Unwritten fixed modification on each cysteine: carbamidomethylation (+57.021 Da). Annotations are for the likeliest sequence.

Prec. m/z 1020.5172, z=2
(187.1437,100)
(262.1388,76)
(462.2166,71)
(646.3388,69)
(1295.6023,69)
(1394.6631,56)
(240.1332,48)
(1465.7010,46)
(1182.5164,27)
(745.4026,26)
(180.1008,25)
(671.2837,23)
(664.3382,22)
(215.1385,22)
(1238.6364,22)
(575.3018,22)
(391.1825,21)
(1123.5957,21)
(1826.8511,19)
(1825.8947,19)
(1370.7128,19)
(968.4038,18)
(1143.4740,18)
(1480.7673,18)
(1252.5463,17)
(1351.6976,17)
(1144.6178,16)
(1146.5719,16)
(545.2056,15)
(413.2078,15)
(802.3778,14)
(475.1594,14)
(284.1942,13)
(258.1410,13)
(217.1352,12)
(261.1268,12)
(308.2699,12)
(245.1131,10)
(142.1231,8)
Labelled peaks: 187.14 = a2, 215.14 = b2, 240.13 = internal-EK-H2O, 245.11 = y2-NH3, 258.14 = internal-EK, 262.14 = y2, 284.19 = internal-LVA, 391.18 = y3, 413.21 = b4-H2O, 462.22 = y4, 575.30 = y5, 646.34 = y6, 671.28 = b6-H2O, 745.40 = y7, 802.38 = b7, 1123.60 = y10, 1182.52 = b10, 1238.64 = y11, 1295.60 = b11, 1351.70 = y12, 1394.66 = b12, 1465.70 = b13, 1480.77 = y13, 1825.89 = y16
Rank 1: TLSEEEIDQHLVAIAEKD, 90%
Calculated monoisotopic mass: 2039.0059 Da
Explained intensity: 77%
Protein match: Proteasome subunit alpha type (MEDL_52986, A0A8S3UDH9)
Protein positions: 229-246
Species: Mytilus edulis
Neutral mass: 2039.020 Da

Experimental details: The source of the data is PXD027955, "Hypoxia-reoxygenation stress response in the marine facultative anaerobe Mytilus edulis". The origin of the sample is Mytilus edulis. The study tests how isolated mitochondria of the blue mussel respond to acute hypoxia-reoxygenation stress (10 min anoxia then 15 min reoxygenation) compared with normoxic controls. Enriched mitochondrial phosphoproteins were analysed by label-free LC-MS/MS in five biological replicates per condition. The enzyme used for digestion was trypsin. Instrument used: Q Exactive.